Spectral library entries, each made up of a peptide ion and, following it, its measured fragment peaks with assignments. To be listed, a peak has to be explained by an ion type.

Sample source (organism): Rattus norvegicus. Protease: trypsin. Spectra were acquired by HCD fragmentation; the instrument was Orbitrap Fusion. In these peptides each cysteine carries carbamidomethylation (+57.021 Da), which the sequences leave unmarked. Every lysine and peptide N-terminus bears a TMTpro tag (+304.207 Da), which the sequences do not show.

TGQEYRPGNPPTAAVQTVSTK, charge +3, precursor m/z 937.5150
305.21	51% "tag ion";
406.26	15% "b1";
438.24	10% "internal-PPTAA";
451.32	100% "y1";
520.28	9% "b6(2+)";
552.37	42% "y2";
591.34	11% "b3";
639.40	71% "y3";
645.83	11% "b9-NH3(2+)";
654.34	20% "b9(2+)";
720.38	14% "b4";
738.47	24% "y4";
837.43	23% "b13(2+)";
839.52	25% "y5";
872.95	45% "b14(2+)";
922.48	20% "b15(2+)";
922.99	27% "b15(2+) M+1";
931.84	13% "parent-NH3(3+)";
967.57	13% "y6";
986.51	27% "b16(2+)";
1022.52	11% "b6-NH3";
1037.03	15% "b17(2+)";
1037.54	22% "b17(2+) M+1";
1066.64	9% "y7";
1078.07	10% "b18-NH3(2+)";
1307.67	21% "b9"
Estimated confidence: 0.99

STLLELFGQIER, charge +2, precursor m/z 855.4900
120.08	19% "imm. F";
158.09	10% "y1-NH3";
175.12	100% "y1";
186.09	9% "internal-GQ";
215.14	8% "internal-TL";
243.13	17% "internal-LE";
261.16	6% "internal-LF";
287.14	12% "y2-NH3";
304.16	13% "y2";
305.21	18% "tag ion";
333.16	17% "internal-FGQ";
356.22	9% "internal-LLE";
364.25	10% "a1";
392.25	39% "b1";
400.22	10% "y3-NH3";
417.25	11% "y3";
446.24	10% "internal-LFGQ";
475.28	7% "b2-H2O";
493.29	30% "b2";
545.30	8% "y4";
578.38	12% "a3";
588.37	6% "b3-H2O";
602.33	19% "y5";
606.38	44% "b3";
719.46	32% "b4";
749.39	19% "y6";
846.49	8% "parent-H2O(2+)";
848.51	71% "b5";
862.48	56% "y7";
961.59	38% "b6";
991.52	21% "y8";
1104.61	23% "y9";
1108.66	7% "b7";
1165.68	6% "b8";
1217.69	15% "y10";
1293.74	6% "b9";
1318.74	18% "y11"
Estimated confidence: 0.99

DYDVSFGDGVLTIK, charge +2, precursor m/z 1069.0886
305.21	41% "tag ion";
420.24	37% "b1";
451.32	100% "y1";
564.40	28% "y2";
583.30	7% "b2";
665.45	25% "y3";
698.33	58% "b3";
769.41	6% "a4";
778.53	15% "y4";
797.40	22% "b4";
866.42	10% "b5-H2O";
884.43	17% "b5";
934.63	12% "y6";
1106.67	6% "y8";
1203.55	13% "b8";
1204.55	14% "b8 M+1";
1260.57	8% "b9";
1261.57	10% "b9 M+1";
1359.64	6% "b10"
Estimated confidence: 0.99

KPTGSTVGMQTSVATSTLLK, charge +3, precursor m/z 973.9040
305.21	31% "tag ion";
369.26	21% "b1(2+)";
451.32	100% "y1";
496.82	6% "b4(2+)";
540.34	7% "b5(2+)";
564.40	56% "y2";
590.86	31% "b6(2+)";
631.39	6% "b7-H2O(2+)";
640.40	33% "b7(2+)";
668.91	65% "b8(2+)";
677.49	27% "y3";
709.52	6% "a1";
734.43	33% "b9(2+)";
737.52	48% "b1";
778.54	17% "y4";
798.46	41% "b10(2+)";
839.97	9% "b11-H2O(2+)";
848.98	20% "b11(2+)";
865.57	25% "y5";
883.49	24% "b12-H2O(2+)";
892.50	10% "b12(2+)";
893.00	22% "b12(2+) M+1";
933.02	11% "b13-H2O(2+)";
966.62	20% "y6";
977.55	5% "b14(2+)";
1037.65	30% "y7";
1136.72	6% "y8";
1223.75	6% "y9";
1336.81	5% "b8"
Estimated confidence: 0.99